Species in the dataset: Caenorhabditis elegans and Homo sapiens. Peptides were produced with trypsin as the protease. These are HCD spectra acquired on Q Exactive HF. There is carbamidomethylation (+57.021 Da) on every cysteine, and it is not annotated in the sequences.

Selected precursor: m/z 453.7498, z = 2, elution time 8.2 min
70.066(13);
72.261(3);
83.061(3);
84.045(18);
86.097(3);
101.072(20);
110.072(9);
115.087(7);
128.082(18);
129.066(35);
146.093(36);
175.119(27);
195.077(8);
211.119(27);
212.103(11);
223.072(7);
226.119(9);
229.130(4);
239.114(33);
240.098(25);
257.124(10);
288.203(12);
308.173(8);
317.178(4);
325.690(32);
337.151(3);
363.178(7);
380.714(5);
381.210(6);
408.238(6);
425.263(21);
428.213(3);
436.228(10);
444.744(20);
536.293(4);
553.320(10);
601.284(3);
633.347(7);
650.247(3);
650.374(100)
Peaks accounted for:
Imm-P 70.066
Imm-Q-NH3 84.045
Imm-L/I 86.097
a1 101.072
Imm-H 110.072
y1 175.119
int QP 226.119
a2 229.130
b2-H2O 239.114
b2-NH3 240.098
b2 257.124
y2 288.203
y5-NH3++ 317.178
y5++ 325.690
b3-NH3 337.151
int PQH 363.178
y6-NH3++ 381.210
y3-NH3 408.238
y3 425.263
parent-H2O++ 444.744
y4-NH3 536.293
y4 553.320
b5-H2O 601.284
y5-NH3 633.347
y5 650.374
Best hit: QQPQHIR
Conf.: firm, 99%
Also possible: -
Modified residues: none | Chemical formula: C38H63N15O11 | Mass error: +2.1 ppm | Backbone bonds with an ion: 5 of 6 | Observed mass: 905.485 Da | Residues the ladder does not order: none